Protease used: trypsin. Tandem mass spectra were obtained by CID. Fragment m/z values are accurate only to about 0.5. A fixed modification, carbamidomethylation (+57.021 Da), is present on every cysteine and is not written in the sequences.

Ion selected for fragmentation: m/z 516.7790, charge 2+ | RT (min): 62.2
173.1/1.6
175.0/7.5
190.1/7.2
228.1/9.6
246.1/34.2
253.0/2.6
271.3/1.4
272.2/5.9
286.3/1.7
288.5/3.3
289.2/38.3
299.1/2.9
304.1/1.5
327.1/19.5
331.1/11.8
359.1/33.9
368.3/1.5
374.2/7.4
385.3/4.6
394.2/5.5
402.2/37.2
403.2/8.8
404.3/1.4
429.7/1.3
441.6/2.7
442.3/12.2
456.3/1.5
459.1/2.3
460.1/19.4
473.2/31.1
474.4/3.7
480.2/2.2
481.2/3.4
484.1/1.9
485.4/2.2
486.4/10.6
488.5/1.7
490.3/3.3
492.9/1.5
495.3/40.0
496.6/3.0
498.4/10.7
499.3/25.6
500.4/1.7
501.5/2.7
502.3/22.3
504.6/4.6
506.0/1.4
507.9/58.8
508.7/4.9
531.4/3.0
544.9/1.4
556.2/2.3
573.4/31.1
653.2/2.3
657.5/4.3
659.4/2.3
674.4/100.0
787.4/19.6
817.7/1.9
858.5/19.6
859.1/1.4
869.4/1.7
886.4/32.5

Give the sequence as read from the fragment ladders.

Precursor m/z 516.7790, charge 2+, neutral mass 1031.543 Da.

For the y series, read from the C-terminus and start from water plus a proton (19.018):
y? 374.2: +355.2 = residues not identified by this step
y? 502.3: +128.1 = K/Q
y? 573.4: +71.1 = A
y? 674.4: +101.0 = T
y? 787.4: +113.0 = L/I
y? 858.5: +71.1 = A
Difference between MH+ and the last y ion: 174.1 = a mass that would fit S + S

The b series goes from the N-terminus, and its starting value is a proton (1.007):
b? 175.0: +174.0 = a mass that would fit S + S
b? 359.1: +184.1 = a gap that may be A + L/I, or P + S (this step gives no order)
b? 460.1: +101.0 = T
b? 531.4: +71.3 = A
b? 659.4: +128.0 = K/Q
b? 886.4: +227.0 = a gap that may be A + R, or K/Q + V, or L/I + N (this step gives no order)
Subtract the last b ion from the whole peptide (MH+, less water): 128.1 = K/Q

These steps get as far as {174.0}ALTA(K/Q){227.0}(K/Q), leaving the gaps open. Mass does not tell L from I, so L stands for either.

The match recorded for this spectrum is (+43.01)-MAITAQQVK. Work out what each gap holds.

(+43.01)-M weighs 174.046, for the gap of 174.0.
QV weighs 227.127, for the gap of 227.0.
Total: 1031.543 Da calculated, 1031.543 Da from the precursor.

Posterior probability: 90%
Assignments: 374.2 [y3] | 502.3 [y4] | 573.4 [y5] | 674.4 [y6] | 787.4 [y7] | 858.5 [y8] | 175.0 [b1] | 359.1 [b3] | 460.1 [b4] | 531.4 [b5] | 659.4 [b6] | 886.4 [b8] | 556.2 [y5-NH3] | 228.1 [b2-H2O] | 442.3 [b4-H2O] | 331.1 [a3] | 246.1 [b2 or y2] | 507.9 [parent-H2O++]